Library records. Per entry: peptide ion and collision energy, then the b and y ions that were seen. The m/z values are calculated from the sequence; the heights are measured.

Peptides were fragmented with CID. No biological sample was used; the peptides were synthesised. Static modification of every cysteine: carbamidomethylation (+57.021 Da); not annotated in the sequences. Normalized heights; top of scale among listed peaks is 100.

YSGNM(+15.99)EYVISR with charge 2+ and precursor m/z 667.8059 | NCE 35
251.103 14 b2
262.151 62 y2
308.124 1 b3
319.187 2 y5²⁺
375.235 100 y3
422.167 8 b4
457.226 18 y7²⁺
474.303 81 y4
514.247 16 y8²⁺
542.758 45 y9²⁺
569.202 11 b5
586.274 77 y10²⁺
637.367 78 y5
698.245 10 b6
766.409 79 y6
861.308 13 b7
913.445 39 y7
960.377 21 b8
1027.488 18 y8
1073.461 26 b9
1084.509 77 y9
1160.493 3 b10
1171.541 11 y10

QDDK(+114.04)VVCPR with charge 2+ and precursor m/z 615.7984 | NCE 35
244.093 3 b2
272.172 38 y2
359.120 2 b3
432.202 100 y3
436.742 16 y6²⁺
480.216 2 b7²⁺
494.256 16 y7²⁺
531.271 51 y4
551.769 8 y8²⁺
601.258 8 b4
630.339 22 y5
700.326 6 b5
799.394 13 b6
872.477 2 y6
959.425 7 b7
987.504 4 y7
1056.478 1 b8

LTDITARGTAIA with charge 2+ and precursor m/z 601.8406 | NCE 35
203.139 10 y2
215.139 3 b2
274.176 5 y3
330.166 9 b3
375.224 2 y4
386.222 2 b7²⁺
414.732 2 b8²⁺
432.245 8 y5
443.250 11 b4
465.256 3 b9²⁺
494.775 3 y10²⁺
500.775 80 b10²⁺
544.298 36 b5
545.299 12 y11²⁺
557.317 100 b11²⁺
588.346 8 y6
615.335 3 b6
659.383 17 y7
760.431 39 y8
771.436 25 b7
828.457 4 b8
873.515 7 y9
929.505 24 b9
988.542 19 y10
1000.542 86 b10
1089.590 2 y11

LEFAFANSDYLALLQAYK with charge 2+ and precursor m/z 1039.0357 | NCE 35
310.176 5 y2
381.213 32 y3
390.202 21 b3
461.239 24 b4
509.272 61 y4
541.816 5 y9²⁺
608.308 26 b5
622.356 61 y5
642.845 8 y11²⁺
679.345 26 b6
699.867 11 y12²⁺
735.440 68 y6
793.388 32 b7
806.477 100 y7
808.920 34 y14²⁺
844.438 18 y15²⁺
880.420 29 b8
917.972 32 y16²⁺
919.561 45 y8
982.494 37 y17²⁺
995.447 63 b9
1082.625 42 y9
1158.510 24 b10
1197.651 50 y10
1271.594 39 b11
1284.683 63 y11
1342.631 39 b12
1398.726 95 y12
1455.715 39 b13
1469.763 79 y13
1568.800 34 b14
1616.832 34 y14
1687.869 13 y15
1696.858 84 b15
1767.895 8 b16
1834.937 79 y16
1930.958 8 b17

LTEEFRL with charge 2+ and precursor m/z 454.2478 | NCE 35
215.139 35 b2
288.203 6 y2
344.182 3 b3
347.182 4 y5²⁺
388.701 18 b6²⁺
397.706 9 y6²⁺
435.271 15 y3
473.224 5 b4
564.314 22 y4
620.293 1 b5
693.357 100 y5
776.394 6 b6
794.404 14 y6

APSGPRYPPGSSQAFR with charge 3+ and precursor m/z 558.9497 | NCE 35
169.097 3 b2
175.119 1 y1
256.129 2 b3
304.661 3 y5²⁺
313.151 1 b4
322.187 3 y2
348.177 2 y6²⁺
365.188 4 b7²⁺
393.224 10 y3
413.714 26 b8²⁺
425.214 4 y8²⁺
462.240 11 b9²⁺
473.741 37 y9²⁺
490.751 21 b10²⁺
521.283 9 y4
534.267 11 b11²⁺
566.305 2 b6
577.783 2 b12²⁺
608.315 8 y5
633.323 2 y11²⁺
641.812 4 b13²⁺
677.331 5 b14²⁺
681.849 22 y12²⁺
695.347 6 y6
710.360 20 y13²⁺
729.368 17 b7
750.865 2 b15²⁺
752.369 11 y7
753.876 100 y14²⁺
802.402 6 y15²⁺
849.421 23 y8
946.474 2 y9
980.495 2 b10

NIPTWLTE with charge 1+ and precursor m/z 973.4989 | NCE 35
548.271 4 y4
612.314 8 b5
725.398 26 b6
746.372 100 y6
826.446 14 b7
859.456 1 y7